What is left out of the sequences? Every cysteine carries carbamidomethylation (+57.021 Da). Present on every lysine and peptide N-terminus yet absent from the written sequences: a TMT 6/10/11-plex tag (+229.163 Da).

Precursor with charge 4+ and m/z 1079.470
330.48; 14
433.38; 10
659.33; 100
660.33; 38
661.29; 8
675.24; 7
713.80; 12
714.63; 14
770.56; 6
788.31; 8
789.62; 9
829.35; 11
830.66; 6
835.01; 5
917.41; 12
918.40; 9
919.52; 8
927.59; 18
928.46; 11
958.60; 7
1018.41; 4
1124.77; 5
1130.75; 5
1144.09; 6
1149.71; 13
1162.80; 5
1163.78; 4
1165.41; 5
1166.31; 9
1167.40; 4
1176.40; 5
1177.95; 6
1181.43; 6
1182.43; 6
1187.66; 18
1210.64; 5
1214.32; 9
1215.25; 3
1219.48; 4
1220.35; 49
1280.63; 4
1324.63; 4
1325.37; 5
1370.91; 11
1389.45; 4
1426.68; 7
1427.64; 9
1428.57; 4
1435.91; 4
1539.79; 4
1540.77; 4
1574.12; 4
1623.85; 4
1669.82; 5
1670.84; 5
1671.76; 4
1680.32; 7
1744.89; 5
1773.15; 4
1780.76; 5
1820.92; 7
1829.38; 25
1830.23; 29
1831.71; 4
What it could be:
* SSGDVLETFNFLENADDS[+79.9663]DEDEENDM[+15.9949]IEGIPEGK (good)
Theoretical neutral mass: 4313.8612 Da
Explained intensity: 41%
Bond coverage: 11 of 33
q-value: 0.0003
Neutral mass: 4313.851 Da
Stretches of unproven order: S1-V5, F9-F11, E13-A15, D16-I27, G29-I30, P31-E32, G33-K34
Ions assigned:
330.48; 14 "y4++"
433.38; 10 "y2"
659.33; 100 "y4"
660.33; 38 "y4 M+1"
661.29; 8 "unknown"
675.24; 7 "b5"
713.80; 12 "b11++"
714.63; 14 "unknown"
770.56; 6 "unknown"
788.31; 8 "b6"
789.62; 9 "unknown"
829.35; 11 "y6"
830.66; 6 "unknown"
835.01; 5 "unknown"
917.41; 12 "b7"
918.40; 9 "b7 M+1"
919.52; 8 "unknown"
927.59; 18 "b15++"
928.46; 11 "unknown"
958.60; 7 "y7"
1018.41; 4 "b8"
1124.77; 5 "unknown"
1130.75; 5 "unknown"
1144.09; 6 "unknown"
1149.71; 13 "unknown"
1162.80; 5 "unknown"
1163.78; 4 "unknown"
1165.41; 5 "unknown"
1166.31; 9 "unknown"
1167.40; 4 "unknown"
1176.40; 5 "unknown"
1177.95; 6 "unknown"
1181.43; 6 "unknown"
1182.43; 6 "y19-H3PO4++"
1187.66; 18 "unknown"
1210.64; 5 "unknown"
1214.32; 9 "unknown"
1215.25; 3 "unknown"
1219.48; 4 "unknown"
1220.35; 49 "unknown"
1280.63; 4 "unknown"
1324.63; 4 "unknown"
1325.37; 5 "unknown"
1370.91; 11 "unknown"
1389.45; 4 "unknown"
1426.68; 7 "b11"
1427.64; 9 "unknown"
1428.57; 4 "unknown"
1435.91; 4 "unknown"
1539.79; 4 "b12"
1540.77; 4 "unknown"
1574.12; 4 "unknown"
1623.85; 4 "unknown"
1669.82; 5 "unknown"
1670.84; 5 "unknown"
1671.76; 4 "unknown"
1680.32; 7 "unknown"
1744.89; 5 "unknown"
1773.15; 4 "unknown"
1780.76; 5 "unknown"
1820.92; 7 "unknown"
1829.38; 25 "unknown"
1830.23; 29 "unknown"
1831.71; 4 "unknown"

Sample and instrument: Origin (species): Homo sapiens. The protease used was trypsin. How were the spectra acquired? On Orbitrap Fusion Lumos, using CID. Fragment m/z values are accurate only to about 0.5.